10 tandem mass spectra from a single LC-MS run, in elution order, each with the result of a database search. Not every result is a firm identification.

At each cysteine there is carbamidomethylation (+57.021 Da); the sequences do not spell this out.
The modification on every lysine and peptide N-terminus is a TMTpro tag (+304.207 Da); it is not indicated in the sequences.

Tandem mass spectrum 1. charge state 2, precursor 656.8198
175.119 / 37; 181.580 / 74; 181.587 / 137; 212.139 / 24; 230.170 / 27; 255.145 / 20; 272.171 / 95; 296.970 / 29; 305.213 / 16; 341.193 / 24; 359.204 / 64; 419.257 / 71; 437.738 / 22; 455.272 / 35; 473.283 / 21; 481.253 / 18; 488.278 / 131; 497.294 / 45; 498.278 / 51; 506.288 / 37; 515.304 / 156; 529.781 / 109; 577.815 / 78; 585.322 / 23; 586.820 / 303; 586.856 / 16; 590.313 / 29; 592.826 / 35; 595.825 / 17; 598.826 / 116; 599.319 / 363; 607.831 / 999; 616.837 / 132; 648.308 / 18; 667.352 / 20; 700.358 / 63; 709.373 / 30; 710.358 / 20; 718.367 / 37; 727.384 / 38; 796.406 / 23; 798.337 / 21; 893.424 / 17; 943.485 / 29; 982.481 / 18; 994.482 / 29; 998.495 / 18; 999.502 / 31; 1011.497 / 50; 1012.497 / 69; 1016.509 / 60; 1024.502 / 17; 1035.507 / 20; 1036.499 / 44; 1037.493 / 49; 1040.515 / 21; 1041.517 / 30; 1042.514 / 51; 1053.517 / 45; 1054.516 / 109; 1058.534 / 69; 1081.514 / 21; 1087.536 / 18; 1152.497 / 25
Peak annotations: p-H3PO4++ at 607.831; y4 at 515.304; b2-H3PO4 at 488.278; y2 at 272.171; b1 at 419.257; y3 at 359.204; b4-H3PO4 at 700.358; y4-NH3 at 498.278; y4-H2O at 497.294; y6 at 727.384; y1 at 175.119; y6-H2O at 709.373; b6-H3PO4 at 943.485; y3-H2O at 341.193; y7-H3PO4 at 796.406; b4 at 798.337; y6-NH3 at 710.358; y2-NH3 at 255.145; p-NH3++ at 648.308; cleaved tag at 305.213
Proposed peptide: NS(+79.97)PDRSPR
Match confidence: very high, 99%
Runners-up: nothing close
Chemical formula: C44[13C]7H87N16[15N]2O20P | Monoisotopic mass: 1311.6257 Da | Share of listed intensity explained: 44% | Neutral mass: 1311.625 Da

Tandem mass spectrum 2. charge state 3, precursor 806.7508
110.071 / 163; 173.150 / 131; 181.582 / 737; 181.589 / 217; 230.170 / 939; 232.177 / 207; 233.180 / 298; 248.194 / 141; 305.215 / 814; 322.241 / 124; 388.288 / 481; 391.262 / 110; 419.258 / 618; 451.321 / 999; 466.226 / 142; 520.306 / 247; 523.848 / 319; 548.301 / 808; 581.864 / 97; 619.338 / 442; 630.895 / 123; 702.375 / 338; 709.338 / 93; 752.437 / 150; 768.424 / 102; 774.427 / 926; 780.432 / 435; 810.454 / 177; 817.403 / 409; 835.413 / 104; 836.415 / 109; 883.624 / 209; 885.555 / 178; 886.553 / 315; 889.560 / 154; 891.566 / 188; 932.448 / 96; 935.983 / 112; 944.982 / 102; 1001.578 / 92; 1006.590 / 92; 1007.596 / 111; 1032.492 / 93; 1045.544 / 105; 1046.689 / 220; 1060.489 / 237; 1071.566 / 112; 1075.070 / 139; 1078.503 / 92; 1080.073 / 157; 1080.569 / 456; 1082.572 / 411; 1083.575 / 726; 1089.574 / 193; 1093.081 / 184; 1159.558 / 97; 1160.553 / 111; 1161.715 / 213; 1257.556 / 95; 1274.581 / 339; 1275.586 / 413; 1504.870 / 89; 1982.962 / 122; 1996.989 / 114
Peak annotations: y1 at 451.321; cleaved tag at 305.215; b2 at 548.301; b1 at 419.258; b3 at 619.338; b9-H3PO4 isotope at 1275.586; b5-H3PO4 at 817.403; b9-H3PO4 at 1274.581; b4-H3PO4 at 702.375; y3++ at 523.848; a2 at 520.306; b7-H3PO4 at 1060.489; y3 at 1046.689; y4 at 1161.715; y2 at 883.624; y7++ at 752.437; y5++ at 630.895; y11-NH3 at 1982.962; y10++ at 935.983; b8-H3PO4 isotope at 1160.553; a1 at 391.262; b8-H3PO4 at 1159.558
Proposed peptide: NEAT(+79.97)DNEVDYKK
Match confidence: very high, 99%
Runners-up: nothing close
Chemical formula: C83[13C]21H168N19[15N]6O37P | Monoisotopic mass: 2417.2297 Da | Share of listed intensity explained: 43% | Protein match: Uncharacterized protein (PF3D7_0318500, O77372) | Organism: Plasmodium falciparum | Neutral mass: 2417.231 Da

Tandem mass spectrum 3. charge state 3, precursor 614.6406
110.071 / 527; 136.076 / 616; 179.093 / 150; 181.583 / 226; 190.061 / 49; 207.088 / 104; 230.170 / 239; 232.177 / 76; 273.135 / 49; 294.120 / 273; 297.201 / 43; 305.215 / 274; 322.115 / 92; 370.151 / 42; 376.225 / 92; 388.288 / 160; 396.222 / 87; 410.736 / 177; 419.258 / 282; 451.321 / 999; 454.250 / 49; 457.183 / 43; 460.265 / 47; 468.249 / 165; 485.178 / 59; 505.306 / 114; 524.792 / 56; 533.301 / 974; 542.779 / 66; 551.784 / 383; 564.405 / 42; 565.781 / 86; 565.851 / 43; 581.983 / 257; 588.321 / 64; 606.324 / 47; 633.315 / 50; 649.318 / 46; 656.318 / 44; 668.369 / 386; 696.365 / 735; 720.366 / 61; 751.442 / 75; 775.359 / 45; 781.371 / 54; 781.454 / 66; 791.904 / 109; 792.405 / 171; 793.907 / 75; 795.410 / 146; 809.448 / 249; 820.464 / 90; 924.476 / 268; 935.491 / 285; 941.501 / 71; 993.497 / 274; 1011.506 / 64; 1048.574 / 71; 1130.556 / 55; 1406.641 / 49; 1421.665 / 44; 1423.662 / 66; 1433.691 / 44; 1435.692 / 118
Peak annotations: y1 at 451.321; b2 at 533.301; b3 at 696.365; Y immonium at 136.076; H immonium at 110.071; a3 at 668.369; y5-H3PO4 at 935.491; b1 at 419.258; cleaved tag at 305.215; b6-H3PO4 at 993.497; b5 at 924.476; p-H3PO4+++ at 581.983; b4 at 809.448; y4-H3PO4++ at 410.736; y5-H3PO4++ at 468.249; a2 at 505.306; y3++ at 376.225; y4-H3PO4 at 820.464; b7-H3PO4++ at 565.781; y3 at 751.442; y6-H3PO4 at 1048.574; y8 at 1423.662; a4 at 781.454; y6-H3PO4++ at 524.792; b7-H3PO4 at 1130.556; y8-NH3 at 1406.641; y7-H3PO4++ at 606.324
Proposed peptide: NNYIDS(+79.97)HYK
Match confidence: very high, 99%
Runners-up: nothing close
Chemical formula: C67[13C]14H123N16[15N]4O26P | Monoisotopic mass: 1840.9006 Da | Share of listed intensity explained: 68% | Protein match: Uncharacterized protein (PF3D7_1207000, Q8I5X5) | Organism: Plasmodium falciparum | Neutral mass: 1840.900 Da

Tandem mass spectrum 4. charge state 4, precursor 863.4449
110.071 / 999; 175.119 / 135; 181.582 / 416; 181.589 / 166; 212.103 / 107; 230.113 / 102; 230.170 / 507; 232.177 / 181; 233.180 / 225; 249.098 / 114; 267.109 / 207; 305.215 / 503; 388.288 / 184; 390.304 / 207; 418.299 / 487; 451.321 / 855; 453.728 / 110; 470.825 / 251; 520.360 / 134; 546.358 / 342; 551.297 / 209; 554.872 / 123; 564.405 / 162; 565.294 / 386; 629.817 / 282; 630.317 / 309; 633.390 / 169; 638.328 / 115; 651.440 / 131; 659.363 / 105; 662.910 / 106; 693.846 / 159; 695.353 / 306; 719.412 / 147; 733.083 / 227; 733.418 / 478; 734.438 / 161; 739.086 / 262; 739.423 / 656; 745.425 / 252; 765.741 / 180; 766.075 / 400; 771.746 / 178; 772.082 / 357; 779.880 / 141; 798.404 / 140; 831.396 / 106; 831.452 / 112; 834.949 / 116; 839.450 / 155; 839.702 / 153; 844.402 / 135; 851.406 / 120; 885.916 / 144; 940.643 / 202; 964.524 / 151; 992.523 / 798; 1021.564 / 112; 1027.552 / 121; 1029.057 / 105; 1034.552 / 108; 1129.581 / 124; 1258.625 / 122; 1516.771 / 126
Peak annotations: H immonium at 110.071; y1 at 451.321; b6 at 992.523; cleaved tag at 305.215; b1 at 418.299; b7++ at 565.294; b2 at 546.358; b8++ isotope at 630.317; b8++ at 629.817; y3++ at 470.825; a1 at 390.304; y3 at 940.643; b3 at 633.390; b4 at 734.438; b9++ at 693.846; a6 at 964.524; b13-NH3++ at 885.916; y4++ at 520.360; b7 at 1129.581; y5-H3PO4++ at 554.872; b8 at 1258.625; y7-H3PO4++ at 662.910
Proposed peptide: IQSTEEHEQNGETLQTDS(+79.97)VGKK
Match confidence: high, 95%
Runners-up: IQSTEEHEQNGETLQT(+79.97)DSVGKK (very low, 5%)
Chemical formula: C124[13C]21H240N33[15N]6O54P | Monoisotopic mass: 3449.7497 Da | Share of listed intensity explained: 46% | Protein match: GYF domain-containing protein (PF3D7_1031600, Q8IJ89) | Organism: Plasmodium falciparum | Neutral mass: 3449.750 Da

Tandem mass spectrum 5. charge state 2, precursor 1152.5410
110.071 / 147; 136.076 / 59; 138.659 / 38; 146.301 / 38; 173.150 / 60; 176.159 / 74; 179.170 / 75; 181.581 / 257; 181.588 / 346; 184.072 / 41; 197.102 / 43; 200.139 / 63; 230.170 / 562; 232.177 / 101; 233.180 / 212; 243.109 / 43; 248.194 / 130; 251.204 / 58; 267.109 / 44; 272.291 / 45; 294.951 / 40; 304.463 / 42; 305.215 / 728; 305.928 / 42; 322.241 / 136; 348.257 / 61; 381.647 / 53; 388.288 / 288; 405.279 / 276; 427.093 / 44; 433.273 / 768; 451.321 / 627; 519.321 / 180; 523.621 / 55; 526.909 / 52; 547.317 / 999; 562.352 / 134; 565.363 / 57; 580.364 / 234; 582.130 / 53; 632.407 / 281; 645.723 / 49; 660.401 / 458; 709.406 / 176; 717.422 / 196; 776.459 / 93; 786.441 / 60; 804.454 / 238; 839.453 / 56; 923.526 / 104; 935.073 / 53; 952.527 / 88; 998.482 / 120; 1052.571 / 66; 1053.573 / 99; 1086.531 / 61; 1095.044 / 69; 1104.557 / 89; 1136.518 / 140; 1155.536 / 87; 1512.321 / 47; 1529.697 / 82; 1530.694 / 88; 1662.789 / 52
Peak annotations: b2 at 547.317; b1 at 433.273; cleaved tag at 305.215; y1 at 451.321; b3 at 660.401; a3 at 632.407; a1 at 405.279; b5 at 804.454; y2 at 580.364; b4 at 717.422; a2 at 519.321; y3 at 709.406; y2-H2O at 562.352; y5 at 998.482; a5 at 776.459; b7 at 1052.571; b5-H2O at 786.441
Proposed peptide: QNIGSFTSS(+79.97)CEEEK
Match confidence: low, 55%
Runners-up: QNIGSFTS(+79.97)SCEEEK (low, 40%)
Protein match: Uncharacterized protein (PF3D7_1449800, Q8IKX7) | Organism: Plasmodium falciparum | Neutral mass: 2303.067 Da

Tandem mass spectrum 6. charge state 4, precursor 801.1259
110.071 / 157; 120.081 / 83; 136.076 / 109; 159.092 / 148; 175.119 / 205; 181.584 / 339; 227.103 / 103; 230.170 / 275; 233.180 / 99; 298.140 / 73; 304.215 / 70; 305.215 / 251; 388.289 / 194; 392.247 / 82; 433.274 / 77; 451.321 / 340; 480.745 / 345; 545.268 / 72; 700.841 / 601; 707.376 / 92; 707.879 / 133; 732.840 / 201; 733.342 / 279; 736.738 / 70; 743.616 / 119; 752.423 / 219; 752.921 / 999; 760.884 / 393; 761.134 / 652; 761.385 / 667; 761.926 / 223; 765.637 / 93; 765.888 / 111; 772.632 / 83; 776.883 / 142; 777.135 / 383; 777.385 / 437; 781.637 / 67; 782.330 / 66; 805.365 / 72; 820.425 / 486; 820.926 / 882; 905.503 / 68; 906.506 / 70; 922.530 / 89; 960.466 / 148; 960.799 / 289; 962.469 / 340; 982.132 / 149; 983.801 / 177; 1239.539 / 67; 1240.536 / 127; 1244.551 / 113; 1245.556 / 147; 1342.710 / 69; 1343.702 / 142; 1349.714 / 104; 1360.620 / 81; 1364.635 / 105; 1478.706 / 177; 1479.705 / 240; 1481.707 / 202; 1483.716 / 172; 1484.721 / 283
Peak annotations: y11++ isotope at 820.926; y11++ at 820.425; b6-H3PO4++ at 480.745; b10-H3PO4++ isotope at 733.342; cleaved tag at 305.215; y1 at 175.119; b10-H3PO4++ at 732.840; W immonium at 159.092; y9++ isotope at 707.879; y9++ at 707.376; y5 at 922.530; F immonium at 120.081; b1 at 392.247; b7-H3PO4++ at 545.268; y2++ at 304.215; y5-NH3 isotope at 906.506; y8 at 1342.710; y5-NH3 at 905.503
Proposed peptide: SNS(+79.97)RNDEM(+15.99)LDPEASFWGEEKR
Match confidence: high, 85%
Runners-up: nothing close
Chemical formula: C120[13C]14H208N33[15N]4O49PS | Monoisotopic mass: 3200.4731 Da | Share of listed intensity explained: 26% | Protein match: Apical membrane antigen 1 (PF3D7_1133400, Q7KQK5) | Organism: Plasmodium falciparum | Neutral mass: 3200.474 Da

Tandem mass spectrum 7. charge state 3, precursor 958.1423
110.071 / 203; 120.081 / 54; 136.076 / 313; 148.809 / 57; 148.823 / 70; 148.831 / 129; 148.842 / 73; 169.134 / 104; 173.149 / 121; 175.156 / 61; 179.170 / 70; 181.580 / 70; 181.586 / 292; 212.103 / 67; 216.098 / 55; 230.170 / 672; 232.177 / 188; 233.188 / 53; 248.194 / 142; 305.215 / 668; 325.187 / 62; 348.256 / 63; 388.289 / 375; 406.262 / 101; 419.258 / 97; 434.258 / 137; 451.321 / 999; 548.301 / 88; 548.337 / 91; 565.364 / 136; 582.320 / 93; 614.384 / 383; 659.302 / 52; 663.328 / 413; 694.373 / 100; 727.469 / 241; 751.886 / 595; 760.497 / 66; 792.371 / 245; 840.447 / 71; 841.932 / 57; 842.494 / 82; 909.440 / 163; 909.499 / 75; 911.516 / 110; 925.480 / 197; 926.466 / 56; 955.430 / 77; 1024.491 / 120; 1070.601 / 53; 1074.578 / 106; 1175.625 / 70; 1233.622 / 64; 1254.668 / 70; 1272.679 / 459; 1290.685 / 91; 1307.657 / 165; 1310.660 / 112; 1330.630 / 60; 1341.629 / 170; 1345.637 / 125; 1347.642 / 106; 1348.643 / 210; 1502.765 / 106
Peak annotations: y1 at 451.321; cleaved tag at 305.215; b7++ at 751.886; y8-H3PO4 at 1272.679; b3 at 663.328; y2 at 614.384; Y immonium at 136.076; b4 at 792.371; y3 at 727.469; p-H3PO4+++ at 925.480; b1 at 434.258; b12-H3PO4++ at 1024.491; y5-H3PO4 at 911.516; b7 at 1502.765; y6-H3PO4 at 1074.578; a1 at 406.262; b6++ at 694.373; int KD at 548.337; b2 at 548.301; y4 at 842.494; b5 at 955.430; int DEYK at 840.447; y7-H3PO4 at 1175.625; b9-H2O++ at 841.932
Proposed peptide: ENDEYKDPTYS(+79.97)DIYK
Match confidence: moderate, 80%
Runners-up: ENDEYKDPT(+79.97)YSDIYK (very low, 20%)
Protein match: Origin recognition complex subunit 5 (ORC5, O96237) | Organism: Plasmodium falciparum | Neutral mass: 2871.405 Da

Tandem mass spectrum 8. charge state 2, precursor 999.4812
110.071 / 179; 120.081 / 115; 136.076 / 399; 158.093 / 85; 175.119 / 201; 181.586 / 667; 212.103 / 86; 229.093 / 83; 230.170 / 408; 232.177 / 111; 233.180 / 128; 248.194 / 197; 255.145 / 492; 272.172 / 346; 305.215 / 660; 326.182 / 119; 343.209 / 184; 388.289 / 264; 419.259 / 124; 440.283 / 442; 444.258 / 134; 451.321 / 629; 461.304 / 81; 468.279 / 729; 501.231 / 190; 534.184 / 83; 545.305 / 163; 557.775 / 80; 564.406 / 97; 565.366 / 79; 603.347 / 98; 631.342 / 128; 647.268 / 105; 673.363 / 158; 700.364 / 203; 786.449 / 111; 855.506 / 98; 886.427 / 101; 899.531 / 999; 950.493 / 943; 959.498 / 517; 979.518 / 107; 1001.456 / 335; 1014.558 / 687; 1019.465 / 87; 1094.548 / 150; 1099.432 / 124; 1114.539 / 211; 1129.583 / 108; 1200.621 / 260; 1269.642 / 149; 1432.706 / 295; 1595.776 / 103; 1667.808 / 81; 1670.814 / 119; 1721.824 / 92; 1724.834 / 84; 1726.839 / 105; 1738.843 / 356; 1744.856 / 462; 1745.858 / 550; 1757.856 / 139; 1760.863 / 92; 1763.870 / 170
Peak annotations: y8 at 899.531; p-H3PO4++ at 950.493; b1 at 468.279; y9 at 1014.558; cleaved tag at 305.215; y2-NH3 at 255.145; a1 at 440.283; Y immonium at 136.076; y2 at 272.172; b6-H3PO4 at 1001.456; y13-H3PO4 at 1432.706; y11 at 1200.621; b7-H3PO4 at 1114.539; b3-H3PO4 at 700.364; y1 at 175.119; y3 at 343.209; y5 at 545.305; y6 at 673.363; y12-H3PO4 at 1269.642; y4 at 444.258; b2 at 631.342; b6 at 1099.432; y3-NH3 at 326.182; y7 at 786.449; y10 at 1129.583; b5-H3PO4 at 886.427; a2 at 603.347; y1-NH3 at 158.093
Proposed peptide: YYS(+79.97)ADDLLQTTAPR
Match confidence: very high, 99%
Runners-up: nothing close
Chemical formula: C79[13C]7H134N19[15N]2O31P | Monoisotopic mass: 1996.9468 Da | Share of listed intensity explained: 56% | Protein match: At4g15545-like C-terminal domain-containing protein (PF3D7_0914400, Q8I308) | Organism: Plasmodium falciparum | Neutral mass: 1996.948 Da

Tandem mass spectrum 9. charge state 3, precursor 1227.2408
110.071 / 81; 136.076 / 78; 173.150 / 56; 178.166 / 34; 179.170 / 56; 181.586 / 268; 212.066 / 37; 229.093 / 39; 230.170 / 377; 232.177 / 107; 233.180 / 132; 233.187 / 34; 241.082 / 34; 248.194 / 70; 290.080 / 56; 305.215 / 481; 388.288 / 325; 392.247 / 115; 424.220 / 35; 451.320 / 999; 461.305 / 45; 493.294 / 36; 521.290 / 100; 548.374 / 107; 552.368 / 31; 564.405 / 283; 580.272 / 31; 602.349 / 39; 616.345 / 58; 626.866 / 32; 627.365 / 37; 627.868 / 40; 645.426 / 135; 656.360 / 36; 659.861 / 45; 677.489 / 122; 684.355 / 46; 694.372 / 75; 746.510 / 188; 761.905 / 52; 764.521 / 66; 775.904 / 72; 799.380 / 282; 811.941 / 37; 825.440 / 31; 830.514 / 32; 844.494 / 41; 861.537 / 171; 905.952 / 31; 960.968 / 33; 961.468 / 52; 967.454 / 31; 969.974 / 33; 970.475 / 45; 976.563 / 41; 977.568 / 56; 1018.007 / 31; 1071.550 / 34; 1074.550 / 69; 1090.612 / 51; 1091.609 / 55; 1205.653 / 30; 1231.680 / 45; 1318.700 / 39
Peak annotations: y1 at 451.320; cleaved tag at 305.215; y2 at 564.405; b4 at 799.380; y4-H3PO4 at 746.510; y5-H3PO4 at 861.537; y3 at 677.489; b1 at 392.247; b2 at 521.290; Y immonium at 136.076; b7-H3PO4++ at 694.372; b8-H3PO4++ at 775.904; y6 at 1074.550; b5++ at 616.345; int CE at 290.080; y7-H3PO4 isotope at 1091.609; y7-H3PO4 at 1090.612; b3 at 684.355; b6++ at 659.861; b11-H3PO4++ isotope at 970.475; b5 at 1231.680; y6-H3PO4 at 976.563; y4 at 844.494; int NN at 229.093; a2 at 493.294; a3 at 656.360; b11-H3PO4++ at 969.974; b9-H3PO4++ at 825.440
Proposed peptide: SEYDKSS(+79.97)YVCELNNNNDDS(+79.97)LLK
Match confidence: high, 85%
Runners-up: SEYDKS(+79.97)SYVCELNNNNDDS(+79.97)LLK (very low, 10%)
Chemical formula: C132[13C]21H244N32[15N]6O59P2S | Monoisotopic mass: 3678.6983 Da | Share of listed intensity explained: 58% | Protein match: Allantoicase domain-containing protein (PF3D7_0729100, C0H4Q1) | Organism: Plasmodium falciparum | Neutral mass: 3678.701 Da

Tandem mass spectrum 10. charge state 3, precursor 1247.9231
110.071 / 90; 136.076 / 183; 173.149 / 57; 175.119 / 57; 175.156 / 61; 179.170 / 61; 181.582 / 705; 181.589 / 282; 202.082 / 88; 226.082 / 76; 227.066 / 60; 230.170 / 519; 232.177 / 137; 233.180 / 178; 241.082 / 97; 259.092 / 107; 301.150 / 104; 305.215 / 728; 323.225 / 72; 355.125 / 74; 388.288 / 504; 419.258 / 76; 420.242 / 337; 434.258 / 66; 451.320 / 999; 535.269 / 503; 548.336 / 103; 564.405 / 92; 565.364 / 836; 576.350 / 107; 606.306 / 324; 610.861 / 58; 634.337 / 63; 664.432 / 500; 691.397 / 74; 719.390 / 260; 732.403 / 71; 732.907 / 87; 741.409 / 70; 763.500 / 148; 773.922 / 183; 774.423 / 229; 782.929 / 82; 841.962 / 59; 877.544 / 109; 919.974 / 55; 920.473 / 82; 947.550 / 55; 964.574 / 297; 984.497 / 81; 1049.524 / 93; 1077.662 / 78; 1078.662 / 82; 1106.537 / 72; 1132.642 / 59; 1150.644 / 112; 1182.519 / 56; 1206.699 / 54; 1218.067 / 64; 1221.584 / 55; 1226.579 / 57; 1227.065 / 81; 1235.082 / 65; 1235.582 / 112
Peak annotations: y1 at 451.320; y2 at 565.364; cleaved tag at 305.215; b2 at 535.269; y3 at 664.432; b1 at 420.242; b3 at 606.306; y6 at 964.574; b4 at 719.390; Y immonium at 136.076; y4 at 763.500; y5 at 877.544; int EE at 259.092; b5++ at 576.350; int SNV at 301.150; y2-NH3 at 548.336; int EE-H2O at 241.082; int SN at 202.082; b8-H3PO4++ isotope at 732.907; b9-H3PO4++ at 782.929; y7 isotope at 1078.662; y7 at 1077.662; a4 at 691.397; b8-H3PO4++ at 732.403; b6-H3PO4++ at 610.861; y6-NH3 at 947.550; y8 at 1206.699
Proposed peptide: DDAIKS(+79.97)NETY(+79.97)EEENEEISNVVNK
Match confidence: moderate, 75%
Runners-up: DDAIKS(+79.97)NET(+79.97)YEEENEEISNVVNK (very low, 15%)
Protein match: Uncharacterized protein (PF3D7_1031800, Q8IJ87) | Organism: Plasmodium falciparum | Neutral mass: 3740.747 Da

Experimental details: The biological source of the sample is Plasmodium falciparum 3D7. Sample conditions: strain: 3D7; material: schizonts; treatment: compound 2 for 2 h then washout for 15 min; extract: phosphopeptides (SMOAC TiO2 and Fe-NTA), high pH reversed-phase fraction; tmt mix: PKG-GFP control, pkg T695A and pkg T695E lines (rapamycin treated), 3 biological x 2 technical replicates; fraction: 4. The sample was digested using trypsin. Run on Orbitrap Eclipse, fragmented with HCD.